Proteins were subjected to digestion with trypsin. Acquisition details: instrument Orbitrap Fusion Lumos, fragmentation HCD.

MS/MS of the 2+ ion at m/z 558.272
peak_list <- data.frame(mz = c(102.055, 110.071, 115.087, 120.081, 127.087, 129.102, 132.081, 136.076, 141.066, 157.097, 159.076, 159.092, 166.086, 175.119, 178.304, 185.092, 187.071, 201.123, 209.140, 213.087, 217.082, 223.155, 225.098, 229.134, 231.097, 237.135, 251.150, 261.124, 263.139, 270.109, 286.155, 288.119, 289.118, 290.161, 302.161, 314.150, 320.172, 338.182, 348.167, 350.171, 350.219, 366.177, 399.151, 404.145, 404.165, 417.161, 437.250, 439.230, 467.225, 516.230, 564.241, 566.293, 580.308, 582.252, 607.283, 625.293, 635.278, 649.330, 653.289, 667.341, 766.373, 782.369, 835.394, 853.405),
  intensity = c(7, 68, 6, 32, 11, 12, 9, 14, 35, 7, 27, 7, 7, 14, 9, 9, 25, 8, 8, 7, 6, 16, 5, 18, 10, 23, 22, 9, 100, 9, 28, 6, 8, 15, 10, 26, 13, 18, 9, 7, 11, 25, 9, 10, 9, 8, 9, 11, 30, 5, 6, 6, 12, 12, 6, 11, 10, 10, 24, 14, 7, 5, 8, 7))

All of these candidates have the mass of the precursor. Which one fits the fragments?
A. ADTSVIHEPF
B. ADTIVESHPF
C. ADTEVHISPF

C

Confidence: high, 99%
Fragment ions: 166.086: y1, 263.139: y2, 350.171: y3, 187.071: b2, 288.119: b3, 417.161: b4, 516.230: b5, 653.289: b6, 766.373: b7, 853.405: b8, 270.109: b3-H2O, 399.151: b4-H2O, 635.278: b6-H2O, 835.394: b8-H2O, 159.076: a2, 625.293: a6, 320.172: HIS-H2O internal, 338.182: HIS internal, 348.167: EVH-H2O internal, 350.219: VHI internal, 366.177: EVH internal, 437.250: VHIS internal, 467.225: TEVH internal, 102.055: immonium E, 110.071: immonium H, 120.081: immonium F